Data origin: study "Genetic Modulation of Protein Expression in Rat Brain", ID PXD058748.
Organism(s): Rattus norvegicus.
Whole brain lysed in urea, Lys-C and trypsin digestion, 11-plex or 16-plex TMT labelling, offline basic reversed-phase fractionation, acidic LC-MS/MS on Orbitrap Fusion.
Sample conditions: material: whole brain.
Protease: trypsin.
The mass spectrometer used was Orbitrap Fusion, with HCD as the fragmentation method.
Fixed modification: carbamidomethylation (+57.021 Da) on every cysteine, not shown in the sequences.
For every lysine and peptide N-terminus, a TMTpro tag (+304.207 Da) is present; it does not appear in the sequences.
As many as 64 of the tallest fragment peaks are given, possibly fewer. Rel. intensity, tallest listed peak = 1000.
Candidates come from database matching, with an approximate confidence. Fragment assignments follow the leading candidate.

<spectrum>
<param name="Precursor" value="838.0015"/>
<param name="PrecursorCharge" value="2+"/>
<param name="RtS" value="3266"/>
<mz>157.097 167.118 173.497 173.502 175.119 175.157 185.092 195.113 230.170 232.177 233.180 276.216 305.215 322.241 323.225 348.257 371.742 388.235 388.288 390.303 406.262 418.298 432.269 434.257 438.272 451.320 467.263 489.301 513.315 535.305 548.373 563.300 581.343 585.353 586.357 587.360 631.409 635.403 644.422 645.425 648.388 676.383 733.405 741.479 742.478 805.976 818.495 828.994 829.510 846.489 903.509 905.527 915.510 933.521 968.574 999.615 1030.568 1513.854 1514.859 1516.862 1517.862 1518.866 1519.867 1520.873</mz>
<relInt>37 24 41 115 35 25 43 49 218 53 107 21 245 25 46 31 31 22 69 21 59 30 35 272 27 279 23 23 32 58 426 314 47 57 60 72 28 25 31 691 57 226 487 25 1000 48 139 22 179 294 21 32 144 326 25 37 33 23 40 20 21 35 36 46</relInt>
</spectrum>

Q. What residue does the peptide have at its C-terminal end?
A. Lysine [K].

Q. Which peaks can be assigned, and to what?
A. 157.097 (int SP-CO), 167.118 (int PP-CO), 185.092 (int SP), 195.113 (int PP), 305.215 (intact tag), 406.262 (a1), 434.257 (b1), 451.320 (y1), 535.305 (a2), 548.373 (y2), 563.300 (b2), 645.425 (y3), 648.388 (a3), 676.383 (b3), 733.405 (b4), 742.478 (y4), 818.495 (a5), 828.994 (parent-H2O(2+)), 829.510 (y5), 846.489 (b5), 905.527 (a6), 915.510 (b6-H2O), 933.521 (b6), 999.615 (y7), 1030.568 (b7)

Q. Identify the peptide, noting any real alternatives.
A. EELGISPPPK
P(correct): 0.99

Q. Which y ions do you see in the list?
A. y1, y2, y3, y4, y5 and y7.